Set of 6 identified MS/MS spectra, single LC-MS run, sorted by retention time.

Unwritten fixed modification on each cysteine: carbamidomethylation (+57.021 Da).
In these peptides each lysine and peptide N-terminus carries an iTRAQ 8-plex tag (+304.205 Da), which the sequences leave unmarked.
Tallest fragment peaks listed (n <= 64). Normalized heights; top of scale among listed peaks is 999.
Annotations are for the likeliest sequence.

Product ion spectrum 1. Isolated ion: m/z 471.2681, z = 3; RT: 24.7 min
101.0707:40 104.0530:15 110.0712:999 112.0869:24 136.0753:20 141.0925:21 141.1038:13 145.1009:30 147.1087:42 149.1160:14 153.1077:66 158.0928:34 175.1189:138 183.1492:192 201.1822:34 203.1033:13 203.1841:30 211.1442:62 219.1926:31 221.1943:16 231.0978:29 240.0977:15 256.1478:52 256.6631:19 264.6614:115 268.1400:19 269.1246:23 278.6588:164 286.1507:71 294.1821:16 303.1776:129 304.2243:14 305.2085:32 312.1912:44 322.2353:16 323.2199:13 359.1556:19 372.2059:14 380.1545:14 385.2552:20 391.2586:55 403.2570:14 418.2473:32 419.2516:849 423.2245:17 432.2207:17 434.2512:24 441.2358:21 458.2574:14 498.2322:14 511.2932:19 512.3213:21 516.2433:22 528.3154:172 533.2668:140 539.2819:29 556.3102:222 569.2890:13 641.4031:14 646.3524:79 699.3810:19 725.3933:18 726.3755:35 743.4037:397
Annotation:
  101.0707 immonium Q
  110.0712 immonium H
  112.0869 immonium R-NH3
  158.0928 y1-NH3+
  175.1189 y1+
  183.1492 internal IP-CO
  203.1033 internal TE-CO
  211.1442 internal IP
  231.0978 internal TE
  278.6588 b2++
  286.1507 y2-NH3+
  294.1821 internal PIT-H2O
  303.1776 y2+
  312.1912 internal PIT
  359.1556 internal TEQ
  372.2059 y6++
  391.2586 a1+
  419.2516 b1+
  432.2207 y3+
  441.2358 internal PITE
  516.2433 y4-NH3+
  528.3154 a2+
  533.2668 y4+
  539.2819 b2-NH3+
  556.3102 b2+
  569.2890 internal PITEQ
  641.4031 a3+
  646.3524 y5+
  725.3933 y6-H2O+
  726.3755 y6-NH3+
  743.4037 y6+
Best match: NHIPITEQR, 0.99
Molecular formula: C54[13C]7H102N19[15N]O18 | Bond coverage: 8 of 8 | Protein match: Gem-associated protein 6 (GEMIN6, A0A8C2PKI0) | Neutral mass: 1410.782 Da

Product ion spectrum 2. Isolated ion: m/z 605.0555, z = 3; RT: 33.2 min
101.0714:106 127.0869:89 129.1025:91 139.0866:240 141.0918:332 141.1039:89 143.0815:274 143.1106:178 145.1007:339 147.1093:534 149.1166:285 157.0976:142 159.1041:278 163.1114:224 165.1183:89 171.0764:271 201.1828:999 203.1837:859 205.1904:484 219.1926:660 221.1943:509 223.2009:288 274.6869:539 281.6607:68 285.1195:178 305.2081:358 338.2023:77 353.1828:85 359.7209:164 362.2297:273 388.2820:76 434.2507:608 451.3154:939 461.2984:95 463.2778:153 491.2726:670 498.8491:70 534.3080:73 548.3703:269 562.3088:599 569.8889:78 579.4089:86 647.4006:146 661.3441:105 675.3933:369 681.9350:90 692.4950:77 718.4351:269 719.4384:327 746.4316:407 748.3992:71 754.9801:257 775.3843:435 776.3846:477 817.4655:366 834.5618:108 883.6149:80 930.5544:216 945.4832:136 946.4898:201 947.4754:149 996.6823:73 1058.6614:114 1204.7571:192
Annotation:
  101.0714 immonium Q
  305.2081 whole tag
  434.2507 b1+
  451.3154 y1+
  498.8491 y3++
  534.3080 a2+
  562.3088 b2+
  569.8889 y5++
  647.4006 a3+
  675.3933 b3+
  681.9350 b7++
  718.4351 a4+
  746.4316 b4+
  817.4655 b5+
  883.6149 y2+
  930.5544 b6+
Best match: EQLAALKK, 0.99
Molecular formula: C61[13C]21H145N20[15N]3O21 | Bond coverage: 7 of 7 | Protein match: ATPase inhibitor, mitochondrial (ATP5IF1, A0A452DUN3) | Neutral mass: 1812.145 Da

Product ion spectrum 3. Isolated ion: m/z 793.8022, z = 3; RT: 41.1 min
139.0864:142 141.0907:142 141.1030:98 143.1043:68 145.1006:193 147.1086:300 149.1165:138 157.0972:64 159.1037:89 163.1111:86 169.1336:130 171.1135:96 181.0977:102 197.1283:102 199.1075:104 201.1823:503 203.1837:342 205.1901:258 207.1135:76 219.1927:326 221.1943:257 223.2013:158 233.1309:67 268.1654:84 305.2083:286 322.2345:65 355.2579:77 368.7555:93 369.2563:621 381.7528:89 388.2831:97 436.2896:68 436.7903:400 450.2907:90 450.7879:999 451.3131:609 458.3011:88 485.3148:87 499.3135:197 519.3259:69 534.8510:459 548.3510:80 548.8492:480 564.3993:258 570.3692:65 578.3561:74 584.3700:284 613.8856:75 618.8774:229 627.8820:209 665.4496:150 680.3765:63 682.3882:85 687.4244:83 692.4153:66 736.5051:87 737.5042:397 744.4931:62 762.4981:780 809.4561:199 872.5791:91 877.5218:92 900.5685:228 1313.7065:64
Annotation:
  169.1336 internal PV-CO
  171.1135 internal VA
  181.0977 internal PT-H2O
  197.1283 internal PV
  199.1075 internal PT
  268.1654 internal PVA
  305.2083 whole tag
  369.2563 b1++
  381.7528 y4++
  450.7879 b2++
  451.3131 y1+
  499.3135 b3++
  548.8492 b4++
  564.3993 y2+
  584.3700 b5++
  618.8774 b6-H2O++
  627.8820 b6++
  665.4496 y3+
  692.4153 b7-H2O++
  737.5042 b1+
  744.4931 y4-H2O+
  762.4981 y4+
  809.4561 b9++
  872.5791 a2+
  877.5218 y5+
  900.5685 b2+
Best match: KYPVASFTDPTLK, 0.99
Molecular formula: C90[13C]21H179N24[15N]3O29 | Bond coverage: 11 of 12 | Neutral mass: 2378.385 Da

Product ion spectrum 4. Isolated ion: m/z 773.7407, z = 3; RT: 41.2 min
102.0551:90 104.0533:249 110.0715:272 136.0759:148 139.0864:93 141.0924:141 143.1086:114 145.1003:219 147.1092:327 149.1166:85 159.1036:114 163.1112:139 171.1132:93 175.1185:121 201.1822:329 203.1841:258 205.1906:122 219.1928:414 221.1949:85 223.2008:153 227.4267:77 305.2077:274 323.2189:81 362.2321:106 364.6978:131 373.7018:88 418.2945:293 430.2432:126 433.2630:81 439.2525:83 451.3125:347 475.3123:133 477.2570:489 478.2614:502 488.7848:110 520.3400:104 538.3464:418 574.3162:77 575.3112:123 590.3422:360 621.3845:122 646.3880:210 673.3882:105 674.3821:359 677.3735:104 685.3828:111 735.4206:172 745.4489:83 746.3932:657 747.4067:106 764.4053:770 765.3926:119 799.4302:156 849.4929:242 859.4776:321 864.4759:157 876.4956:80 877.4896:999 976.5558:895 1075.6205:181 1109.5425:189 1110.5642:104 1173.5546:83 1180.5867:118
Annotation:
  102.0551 immonium E
  104.0533 immonium M
  171.1132 internal VA
  418.2945 b1+
  451.3125 y1+
  475.3123 b2+
  520.3400 y2-H2O+
  538.3464 y2+
  590.3422 b3+
  621.3845 y3-CH4SO+
  677.3735 b4+
  685.3828 y3+
  746.3932 b5-H2O+
  764.4053 b5+
  799.4302 y4+
  849.4929 a6+
  859.4776 b6-H2O+
  877.4896 b6+
  976.5558 b7+
  1075.6205 b8+
  1173.5546 y8+
  1180.5867 y9-CH4SO+
Best match: IGDSSIVVAGGMENM[+15.9949]SK, 0.99
Molecular formula: C83[13C]14H167N25[15N]2O33S2 | Bond coverage: 13 of 16 | Neutral mass: 2318.200 Da

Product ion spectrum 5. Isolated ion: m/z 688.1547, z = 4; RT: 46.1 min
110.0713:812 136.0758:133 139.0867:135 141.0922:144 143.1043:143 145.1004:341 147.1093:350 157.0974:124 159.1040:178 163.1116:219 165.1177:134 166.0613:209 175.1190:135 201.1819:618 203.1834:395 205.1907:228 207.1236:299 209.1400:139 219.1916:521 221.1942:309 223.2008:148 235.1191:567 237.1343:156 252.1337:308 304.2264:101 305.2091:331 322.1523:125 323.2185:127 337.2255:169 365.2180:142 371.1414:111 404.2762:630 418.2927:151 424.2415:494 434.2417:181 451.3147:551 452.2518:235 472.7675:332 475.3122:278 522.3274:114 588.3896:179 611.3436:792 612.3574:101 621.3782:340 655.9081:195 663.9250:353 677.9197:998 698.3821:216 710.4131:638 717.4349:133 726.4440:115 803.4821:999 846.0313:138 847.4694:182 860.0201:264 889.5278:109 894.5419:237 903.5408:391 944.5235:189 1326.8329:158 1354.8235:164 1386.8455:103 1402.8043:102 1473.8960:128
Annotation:
  110.0713 immonium H
  207.1236 internal PH-CO
  209.1400 internal HV-CO
  235.1191 internal PH
  237.1343 internal HV
  252.1337 internal PPG
  305.2091 whole tag
  365.2180 internal IPPG
  404.2762 b1+
  424.2415 y4++
  451.3147 y1+
  472.7675 y5++
  475.3122 b2+
  522.3274 b7++
  588.3896 b3+
  611.3436 y2+
  621.3782 b9++
  677.9197 b10++
  698.3821 y10++
  710.4131 y3+
  717.4349 b4+
  726.4440 b11++
  803.4821 b13++
  847.4694 y4+
  860.0201 b14++
  894.5419 b15-H2O++
  903.5408 b15++
  944.5235 y5+
  1326.8329 a10+
  1354.8235 b10+
Best match: VALEGLRPTIPPGISPHVCK, 0.99
Molecular formula: C110[13C]14H209N33[15N]2O32S | Bond coverage: 15 of 19 | Protein match: Scaffold protein ILK (ILK, A0A8C2RIQ7) | Neutral mass: 2748.590 Da

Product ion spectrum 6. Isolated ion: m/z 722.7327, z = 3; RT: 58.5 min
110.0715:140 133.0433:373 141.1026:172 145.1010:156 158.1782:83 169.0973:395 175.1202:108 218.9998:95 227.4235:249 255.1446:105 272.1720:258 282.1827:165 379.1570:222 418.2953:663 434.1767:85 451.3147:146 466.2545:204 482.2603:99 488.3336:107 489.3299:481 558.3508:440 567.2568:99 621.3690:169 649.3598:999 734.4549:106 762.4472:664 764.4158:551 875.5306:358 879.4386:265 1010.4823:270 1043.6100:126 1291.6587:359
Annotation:
  110.0715 immonium H
  133.0433 immonium C(cam)
  141.1026 internal PA-CO
  169.0973 internal PA
  175.1202 y1+
  255.1446 y2-NH3+
  272.1720 y2+
  282.1827 internal LPA
  418.2953 b1+
  466.2545 y4+
  489.3299 b2+
  621.3690 a3+
  649.3598 b3+
  734.4549 a4+
  762.4472 b4+
  764.4158 y7+
  875.5306 b5+
  879.4386 y8+
  1010.4823 y9+
  1043.6100 b7+
  1291.6587 y12+
Best match: IACILPALMDGIQGHPR, 0.99
Molecular formula: C88[13C]7H160N27[15N]O25S2 | Bond coverage: 12 of 16 | Protein match: Complement component C7 (C7, A0A452EW20) | Neutral mass: 2165.176 Da

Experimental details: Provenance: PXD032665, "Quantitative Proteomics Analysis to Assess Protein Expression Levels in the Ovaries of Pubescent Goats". Sample origin: Capra hircus. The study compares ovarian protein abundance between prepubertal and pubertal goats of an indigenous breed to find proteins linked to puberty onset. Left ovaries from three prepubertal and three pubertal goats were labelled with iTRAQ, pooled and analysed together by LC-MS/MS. Conditions of this sample: strain: Anhui white goat; material: ovary; itraq mix: prepubertal and pubertal ovaries. Peptides were generated by digestion with trypsin. The instrument was Q Exactive HF.